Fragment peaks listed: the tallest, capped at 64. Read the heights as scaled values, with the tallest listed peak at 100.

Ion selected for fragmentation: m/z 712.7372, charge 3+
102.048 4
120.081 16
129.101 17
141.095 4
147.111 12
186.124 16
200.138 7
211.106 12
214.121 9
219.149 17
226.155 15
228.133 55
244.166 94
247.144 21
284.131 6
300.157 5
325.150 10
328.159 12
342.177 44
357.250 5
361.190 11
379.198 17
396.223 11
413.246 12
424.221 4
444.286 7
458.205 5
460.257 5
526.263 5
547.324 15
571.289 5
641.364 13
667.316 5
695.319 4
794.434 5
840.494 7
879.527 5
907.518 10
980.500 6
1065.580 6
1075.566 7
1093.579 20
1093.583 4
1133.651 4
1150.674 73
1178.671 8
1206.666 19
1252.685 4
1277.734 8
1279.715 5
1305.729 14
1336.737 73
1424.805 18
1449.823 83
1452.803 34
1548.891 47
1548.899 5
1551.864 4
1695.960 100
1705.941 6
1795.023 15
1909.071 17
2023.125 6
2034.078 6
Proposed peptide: LNNVFVIGEPGRPWISLPK (confident)
Elemental formula: C101H158N26O25 | Error: +0.3 ppm | Matched intensity: 72% | Backbone bonds with an ion: 14 of 18 | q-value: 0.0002 | Observed mass: 2135.190 Da | Stretches of unproven order: P10-R12, P13-I15
Identified fragments:
* 120.081 = imm(F)
* 129.101 = y1-H2O
* 147.111 = y1
* 200.138 = a2
* 211.106 = b2-NH3
* 219.149 = int(VF-CO)
* 226.155 = y2-H2O
* 228.133 = b2
* 244.166 = y2
* 247.144 = int(VF)
* 300.157 = int(IGE)
* 325.150 = b3-NH3
* 328.159 = int(NNV)
* 342.177 = b3
* 357.250 = y3
* 361.190 = int(NVF)
* 424.221 = b4-NH3
* 444.286 = y4
* 460.257 = int(NVFV)
* 571.289 = b5-NH3
* 840.494 = y7
* 1065.580 = b10-H2O
* 1133.651 = y10-NH3
* 1150.674 = y10
* 1279.715 = y11
* 1336.737 = y12
* 1449.823 = y13
* 1548.891 = y14
* 1695.960 = y15
* 1795.023 = y16
* 1909.071 = y17
* 2023.125 = y18

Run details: The peptides come from proteins digested with trypsin.